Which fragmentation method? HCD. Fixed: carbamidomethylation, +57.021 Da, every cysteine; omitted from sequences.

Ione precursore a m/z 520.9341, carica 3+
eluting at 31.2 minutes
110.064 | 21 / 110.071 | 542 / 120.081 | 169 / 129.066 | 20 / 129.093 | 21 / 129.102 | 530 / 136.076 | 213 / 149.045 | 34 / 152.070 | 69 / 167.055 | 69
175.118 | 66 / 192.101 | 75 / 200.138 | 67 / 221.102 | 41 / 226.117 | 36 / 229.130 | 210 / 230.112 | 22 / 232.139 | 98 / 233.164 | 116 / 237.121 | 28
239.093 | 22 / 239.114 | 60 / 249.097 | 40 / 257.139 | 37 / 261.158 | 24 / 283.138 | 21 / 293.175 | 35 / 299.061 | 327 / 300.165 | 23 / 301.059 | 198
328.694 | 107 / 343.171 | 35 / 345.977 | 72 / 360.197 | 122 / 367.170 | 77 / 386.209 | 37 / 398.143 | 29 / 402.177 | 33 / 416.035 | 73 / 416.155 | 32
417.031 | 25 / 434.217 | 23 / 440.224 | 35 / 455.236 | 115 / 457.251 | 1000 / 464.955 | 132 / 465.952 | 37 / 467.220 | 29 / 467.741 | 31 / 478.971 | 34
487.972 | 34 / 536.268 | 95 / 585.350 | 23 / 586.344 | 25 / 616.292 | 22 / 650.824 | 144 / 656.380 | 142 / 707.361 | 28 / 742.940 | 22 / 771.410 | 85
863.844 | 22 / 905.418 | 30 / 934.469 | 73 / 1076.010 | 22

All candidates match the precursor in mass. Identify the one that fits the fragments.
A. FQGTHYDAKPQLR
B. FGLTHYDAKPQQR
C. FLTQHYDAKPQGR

Answer: C
Ion matches (b and y): 2 for A, 5 for B and 18 for C.

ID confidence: very high, 99%
Marked peaks: 110.071 = imm(H) | 120.081 = imm(F) | 136.076 = imm(Y) | 175.118 = y(1) | 200.138 = int(AK) | 226.117 = int(PQ) | 229.130 = y(4)++ | 230.112 = int(TQ) | 232.139 = y(2) | 233.164 = a(2) | 261.158 = b(2) | 283.138 = int(PQG) | 293.175 = y(5)++ | 328.694 = y(6)++ | 343.171 = y(3)-NH3 | 360.197 = y(3) | 367.170 = int(TQH) | 386.209 = y(7)++ | 416.155 = int(HYD) | 434.217 = y(11)+++ | 440.224 = y(4)-NH3 | 457.251 = y(4) | 467.741 = y(8)++ | 536.268 = y(9)++ | 585.350 = y(5) | 650.824 = y(11)++ | 656.380 = y(6) | 707.361 = y(12)++ | 771.410 = y(7) | 905.418 = b(7) | 934.469 = y(8)